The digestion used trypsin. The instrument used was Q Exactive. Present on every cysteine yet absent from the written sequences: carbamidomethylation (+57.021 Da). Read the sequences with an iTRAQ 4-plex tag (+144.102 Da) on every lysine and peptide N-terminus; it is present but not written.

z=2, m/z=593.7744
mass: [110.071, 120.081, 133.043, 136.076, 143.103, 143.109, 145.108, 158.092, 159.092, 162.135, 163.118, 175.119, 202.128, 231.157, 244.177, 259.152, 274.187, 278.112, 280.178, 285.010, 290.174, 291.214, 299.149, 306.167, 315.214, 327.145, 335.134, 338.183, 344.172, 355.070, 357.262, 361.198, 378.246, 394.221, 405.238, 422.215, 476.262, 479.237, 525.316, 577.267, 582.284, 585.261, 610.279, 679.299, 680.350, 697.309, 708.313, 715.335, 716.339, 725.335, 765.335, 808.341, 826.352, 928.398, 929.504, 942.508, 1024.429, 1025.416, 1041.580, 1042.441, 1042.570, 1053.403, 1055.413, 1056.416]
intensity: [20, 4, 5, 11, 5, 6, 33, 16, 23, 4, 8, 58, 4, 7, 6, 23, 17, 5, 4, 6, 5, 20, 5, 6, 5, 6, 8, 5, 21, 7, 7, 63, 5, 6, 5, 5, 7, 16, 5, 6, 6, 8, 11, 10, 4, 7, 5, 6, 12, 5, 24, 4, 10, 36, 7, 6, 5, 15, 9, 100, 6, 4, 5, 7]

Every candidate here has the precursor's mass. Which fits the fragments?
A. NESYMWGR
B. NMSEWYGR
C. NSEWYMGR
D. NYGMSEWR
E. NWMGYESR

Best fit: D
Per candidate, the matched b and y ions number 3 for A, 3 for B, 3 for C, 12 for D and 3 for E.

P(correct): 0.99
Peaks accounted for: 136.076 imm Y, 145.108 whole tag, 158.092 y1-NH3, 159.092 imm W, 175.119 y1, 231.157 a1, 259.152 b1, 344.172 y2-NH3, 361.198 y2, 394.221 a2, 422.215 b2, 479.237 b3, 577.267 y4, 582.284 a4, 585.261 parent-NH3++, 610.279 b4, 679.299 b5-H2O, 697.309 b5, 708.313 y5, 765.335 y6, 808.341 b6-H2O, 826.352 b6, 928.398 y7